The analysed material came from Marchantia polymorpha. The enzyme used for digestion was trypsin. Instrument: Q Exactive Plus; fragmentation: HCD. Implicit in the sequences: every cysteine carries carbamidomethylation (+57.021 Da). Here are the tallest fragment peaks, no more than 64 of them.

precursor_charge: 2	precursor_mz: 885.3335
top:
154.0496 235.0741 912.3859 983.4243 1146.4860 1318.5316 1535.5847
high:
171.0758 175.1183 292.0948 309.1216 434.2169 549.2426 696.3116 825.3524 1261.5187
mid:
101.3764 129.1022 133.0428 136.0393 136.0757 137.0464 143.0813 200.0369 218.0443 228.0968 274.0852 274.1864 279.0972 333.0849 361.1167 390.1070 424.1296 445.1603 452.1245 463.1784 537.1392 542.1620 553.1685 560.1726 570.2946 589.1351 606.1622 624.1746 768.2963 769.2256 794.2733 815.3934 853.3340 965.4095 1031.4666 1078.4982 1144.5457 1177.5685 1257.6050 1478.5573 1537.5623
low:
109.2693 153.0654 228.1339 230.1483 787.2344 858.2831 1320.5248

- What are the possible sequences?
  SM[Oxidation]GCGDYASEFDCVR - 99%

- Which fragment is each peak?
  imm(C(cam)) (133.0428), imm(Y) (136.0757), b2-CH4SO (171.0758), y1 (175.1183), b3-CH4SO (228.0968), b2 (235.0741), b3-H2O (274.0852), y2 (274.1864), DY internal (279.0972), b3 (292.0948), CGD internal (333.0849), GCGD internal (390.1070), a4 (424.1296), y3 (434.2169), b4 (452.1245), y4 (549.2426), b6-CH4SO (560.1726), b6-H2O (606.1622), b6 (624.1746), y5 (696.3116), y13++ (768.2963), b7-H2O (769.2256), b7 (787.2344), b8-CH4SO (794.2733), y6 (825.3524), prec-CH4SO++ (853.3340), y7 (912.3859), y8-H2O (965.4095), y8 (983.4243), y9 (1146.4860), y10 (1261.5187), y11 (1318.5316), y12 (1478.5573), y13 (1535.5847)

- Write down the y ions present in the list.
  y1, y2, y3, y4, y5, y6, y7, y8, y9, y10, y11, y12 and y13.

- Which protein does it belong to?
  glucan 1,3-beta-glucosidase (MARPO_0075s0023, A0A2R6WM16), residues 35 to 49.

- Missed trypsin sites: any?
  Zero.

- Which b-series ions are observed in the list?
  b2, b3, b4, b6 and b7.